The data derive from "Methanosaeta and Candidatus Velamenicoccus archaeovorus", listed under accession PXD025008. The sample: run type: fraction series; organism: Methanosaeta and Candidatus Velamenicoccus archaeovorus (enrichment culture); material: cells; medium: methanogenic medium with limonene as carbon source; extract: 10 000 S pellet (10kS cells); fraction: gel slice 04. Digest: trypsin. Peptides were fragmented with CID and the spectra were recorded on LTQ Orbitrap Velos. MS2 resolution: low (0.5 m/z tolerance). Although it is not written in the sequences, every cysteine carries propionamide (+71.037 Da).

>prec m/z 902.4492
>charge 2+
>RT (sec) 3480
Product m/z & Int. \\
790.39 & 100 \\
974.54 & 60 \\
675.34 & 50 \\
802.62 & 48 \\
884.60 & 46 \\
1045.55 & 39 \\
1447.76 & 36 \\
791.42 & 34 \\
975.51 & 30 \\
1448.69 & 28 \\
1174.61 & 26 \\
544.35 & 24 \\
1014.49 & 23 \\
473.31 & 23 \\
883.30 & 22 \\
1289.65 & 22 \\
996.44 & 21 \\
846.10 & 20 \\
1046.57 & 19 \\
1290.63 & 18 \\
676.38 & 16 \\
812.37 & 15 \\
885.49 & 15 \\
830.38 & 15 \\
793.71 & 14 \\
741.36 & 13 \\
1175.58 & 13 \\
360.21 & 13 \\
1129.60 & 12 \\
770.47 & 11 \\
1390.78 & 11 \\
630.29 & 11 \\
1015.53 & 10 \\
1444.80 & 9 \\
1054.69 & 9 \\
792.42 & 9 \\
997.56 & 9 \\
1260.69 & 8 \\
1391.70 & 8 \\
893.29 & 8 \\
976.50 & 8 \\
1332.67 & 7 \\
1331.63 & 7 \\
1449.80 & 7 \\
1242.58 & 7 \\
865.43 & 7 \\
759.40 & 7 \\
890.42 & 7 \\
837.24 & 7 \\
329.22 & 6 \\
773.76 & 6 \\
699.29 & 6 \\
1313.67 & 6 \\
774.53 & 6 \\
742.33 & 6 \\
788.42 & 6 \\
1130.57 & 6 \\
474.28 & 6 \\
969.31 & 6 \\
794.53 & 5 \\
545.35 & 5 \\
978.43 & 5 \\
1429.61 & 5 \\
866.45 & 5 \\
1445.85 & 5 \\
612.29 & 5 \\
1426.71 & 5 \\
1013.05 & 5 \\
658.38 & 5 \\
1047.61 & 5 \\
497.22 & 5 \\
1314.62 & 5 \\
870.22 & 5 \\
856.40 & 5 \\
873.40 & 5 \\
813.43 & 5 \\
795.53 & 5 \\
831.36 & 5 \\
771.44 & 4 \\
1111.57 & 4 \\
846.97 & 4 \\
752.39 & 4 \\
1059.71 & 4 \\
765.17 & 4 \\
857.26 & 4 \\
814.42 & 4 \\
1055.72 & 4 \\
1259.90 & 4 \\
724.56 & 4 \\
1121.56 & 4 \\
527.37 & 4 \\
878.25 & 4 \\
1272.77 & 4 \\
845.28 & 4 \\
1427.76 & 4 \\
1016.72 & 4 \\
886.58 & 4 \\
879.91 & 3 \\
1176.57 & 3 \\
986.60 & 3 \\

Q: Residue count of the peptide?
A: Its length is 18 residues.

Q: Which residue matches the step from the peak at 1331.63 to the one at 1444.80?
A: Observed 113.17, residue mass 113.08, matched to leucine or isoleucine (L/I).

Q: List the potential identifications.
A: ISGVGTDEAAIDMALNAR (very strong)

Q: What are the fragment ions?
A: 790.39 [y7]; 974.54 [y9]; 675.34 [y6]; 802.62 [y16 2+]; 1045.55 [y10]; 1447.76 [y14]; 791.42 [y7 iso1]; 975.51 [y9 iso1]; 1448.69 [y14 iso1]; 1174.61 [y11]; 544.35 [y5]; 1014.49 [b11]; 473.31 [y4]; 1289.65 [y12]; 996.44 [b11-H2O]; 846.10 [y17 2+]; 1046.57 [y10 iso1]; 1290.63 [y12 iso1]; 676.38 [y6 iso1]; 812.37 [b9-H2O]; 830.38 [b9]; 741.36 [b8-H2O]; 1175.58 [y11 iso1]; 360.21 [y3]; 1129.60 [b12]; 1390.78 [y13]; 630.29 [b7]; 1015.53 [b11 iso1]; 1444.80 [b15]; 997.56 [b11-H2O iso1]; 1260.69 [b13]; 1391.70 [y13 iso1]; 1332.67 [b14 iso1]; 1331.63 [b14]; 1242.58 [b13-H2O]; 759.40 [b8]; 329.22 [a4]; 1313.67 [b14-H2O]; 742.33 [b8-H2O iso1]; 1130.57 [b12 iso1]; 474.28 [y4 iso1]; 545.35 [y5 iso1]; 1429.61 [y14-H2O]; 1445.85 [b15 iso1]; 612.29 [b7-H2O]; 1426.71 [b15-H2O]; 658.38 [y6-NH3]; 497.22 [b6-H2O]; 1314.62 [b14-H2O iso1]; 873.40 [a10]; 813.43 [b9-H2O iso1]; 831.36 [b9 iso1]; 1111.57 [b12-H2O]; 527.37 [y5-NH3]; 1427.76 [b15-H2O iso1]

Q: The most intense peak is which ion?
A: Ion: y7. m/z: 790.39. Corresponds to the last 7 residues (DMALNAR), charge 1+.